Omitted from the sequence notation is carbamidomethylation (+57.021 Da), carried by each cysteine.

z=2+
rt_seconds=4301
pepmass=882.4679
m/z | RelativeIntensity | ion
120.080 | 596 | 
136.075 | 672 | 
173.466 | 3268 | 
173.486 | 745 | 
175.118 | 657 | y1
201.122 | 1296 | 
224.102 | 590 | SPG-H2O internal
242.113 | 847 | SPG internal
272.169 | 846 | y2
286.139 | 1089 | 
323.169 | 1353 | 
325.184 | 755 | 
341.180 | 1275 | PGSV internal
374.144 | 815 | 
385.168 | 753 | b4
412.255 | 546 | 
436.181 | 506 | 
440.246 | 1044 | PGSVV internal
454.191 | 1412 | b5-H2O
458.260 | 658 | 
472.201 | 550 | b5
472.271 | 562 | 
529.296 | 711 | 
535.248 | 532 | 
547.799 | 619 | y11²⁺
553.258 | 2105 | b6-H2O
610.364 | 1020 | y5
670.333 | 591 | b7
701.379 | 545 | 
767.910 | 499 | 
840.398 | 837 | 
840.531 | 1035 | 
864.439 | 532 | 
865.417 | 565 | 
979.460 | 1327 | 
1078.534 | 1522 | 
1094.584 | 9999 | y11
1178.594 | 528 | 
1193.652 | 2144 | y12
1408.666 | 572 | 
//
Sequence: [+42.0106]-TSPGSVVPGTTGAPLQPR - probable, 90%
Mods: acetylation on the N-terminus | Error: -0.1 ppm | Share of listed intensity explained: 53% | Bond coverage: 7 of 17 | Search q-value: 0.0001 | Source protein: Host cell factor 1 (H4Q32_023407, A0ABQ8M8X2) | Taxon: Labeo rohita | Order taken from the database: T1-G4, P8-A13, P14-Q16

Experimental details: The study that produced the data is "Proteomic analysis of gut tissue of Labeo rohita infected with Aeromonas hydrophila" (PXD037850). The sample derives from Labeo rohita. Conditions of this sample: material: intestine tissue; treatment: vehicle (PBS injection); time: 48 hours post infection. Digest: trypsin. Note that the data were acquired on Orbitrap Fusion with HCD fragmentation.